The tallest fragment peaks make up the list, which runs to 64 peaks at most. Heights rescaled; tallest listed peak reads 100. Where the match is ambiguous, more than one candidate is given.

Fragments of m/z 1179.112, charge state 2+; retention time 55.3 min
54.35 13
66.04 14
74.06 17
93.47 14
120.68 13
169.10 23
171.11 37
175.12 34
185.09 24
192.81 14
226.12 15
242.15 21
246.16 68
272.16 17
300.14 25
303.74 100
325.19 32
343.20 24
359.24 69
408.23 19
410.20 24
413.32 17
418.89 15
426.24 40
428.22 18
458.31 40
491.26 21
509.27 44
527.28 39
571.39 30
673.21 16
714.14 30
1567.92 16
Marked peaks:
y1 +R 175.12
y2 +A 246.16
y3 +I 359.24
y4 +V 458.31
y5 +L 571.39
b2 +VA 171.11
b3 +A 242.15
b4 +T 343.20
b4-H2O 325.19
b5-H2O 426.24
b6-H2O 527.28
int PA 169.10
int PAM 300.14
imm(T) 74.06
Rank 1: VAATTTPAMAQSEEQNGVLVIAR (fairly high, 90%)
PTMs: none
Molecular formula: C99H169N29O35S
Share of listed intensity explained: 53%
Bond coverage: 8 of 22
Protein: Exopolysaccharide export protein/domain GumC/Wzc1 (GumC) (R53137_KAKDMLNK_00104, A0ABN9YNG7)
Residues the ladder does not order: V1-A2, T5-V18

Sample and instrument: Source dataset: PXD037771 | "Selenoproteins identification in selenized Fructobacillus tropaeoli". The biological material was derived from Fructobacillus tropaeoli. The sample: strain: CRL 2034; material: cell-free extract; medium: MRSf; time: 24 h growth; extract: size-exclusion chromatography selenium peak fraction, trypsin digest. Digestion: trypsin. MS2 spectra: HCD, acquired on Q Exactive HF.